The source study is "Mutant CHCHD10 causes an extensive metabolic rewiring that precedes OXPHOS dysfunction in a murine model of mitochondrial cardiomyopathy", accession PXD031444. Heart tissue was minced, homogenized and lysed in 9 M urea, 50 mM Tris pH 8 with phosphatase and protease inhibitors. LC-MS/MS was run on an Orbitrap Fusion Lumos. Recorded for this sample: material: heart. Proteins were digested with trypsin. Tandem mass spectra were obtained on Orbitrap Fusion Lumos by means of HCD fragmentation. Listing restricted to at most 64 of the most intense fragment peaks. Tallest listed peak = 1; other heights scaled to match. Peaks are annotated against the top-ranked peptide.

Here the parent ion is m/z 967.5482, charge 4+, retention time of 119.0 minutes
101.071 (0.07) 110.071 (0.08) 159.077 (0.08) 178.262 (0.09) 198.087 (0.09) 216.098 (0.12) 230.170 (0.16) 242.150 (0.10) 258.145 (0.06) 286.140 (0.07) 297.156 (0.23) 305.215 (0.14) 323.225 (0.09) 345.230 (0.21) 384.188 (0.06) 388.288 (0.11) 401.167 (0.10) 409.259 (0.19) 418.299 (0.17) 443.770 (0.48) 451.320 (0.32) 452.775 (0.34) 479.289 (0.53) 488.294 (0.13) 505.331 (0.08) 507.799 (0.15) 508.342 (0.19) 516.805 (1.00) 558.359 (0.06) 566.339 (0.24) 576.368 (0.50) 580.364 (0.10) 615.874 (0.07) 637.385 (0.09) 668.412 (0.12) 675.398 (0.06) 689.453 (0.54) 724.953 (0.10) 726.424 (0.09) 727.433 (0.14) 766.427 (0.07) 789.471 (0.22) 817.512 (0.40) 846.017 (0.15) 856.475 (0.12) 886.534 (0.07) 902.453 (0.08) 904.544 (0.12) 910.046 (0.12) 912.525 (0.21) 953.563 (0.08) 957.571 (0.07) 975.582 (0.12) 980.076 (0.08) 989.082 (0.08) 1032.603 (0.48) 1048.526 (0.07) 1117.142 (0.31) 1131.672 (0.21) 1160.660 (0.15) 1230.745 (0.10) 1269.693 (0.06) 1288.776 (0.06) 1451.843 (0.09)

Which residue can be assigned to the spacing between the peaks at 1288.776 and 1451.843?
The observed gap, 163.067, agrees with the residue mass of tyrosine (Y), 163.063.

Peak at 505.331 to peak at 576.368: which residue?
Delta = 71.037; match: alanine (A) (residue mass 71.037).

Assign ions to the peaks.
y1 451.320, y2 580.364, y3 727.433, y4 856.475, y5 1288.776, y6 1451.843, y6 2+ 726.424, y10 2+ 912.525, y14 2+ 1117.142, y15 2+ 1160.660, y17 2+ 1269.693, b1 418.299, b2 505.331, b3 576.368, b4 689.453, b5 817.512, b6 904.544, b7 975.582, b8 1032.603, b9 1131.672, b10 1230.745, b3-H2O 558.359, b6-H2O 886.534, b7-H2O 957.571, internal-SA 159.077, internal-QS-H2O 198.087, internal-QS 216.098, internal-LQ 242.150, internal-PAQ 297.156, internal-SPAQ 384.188, imm. Q 101.071, intact tag 305.215

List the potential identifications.
- [+304.2071]-ISALQSAGVVVSMSPAQLGTTIYK[+304.2071]EFEK[+304.2071] 99%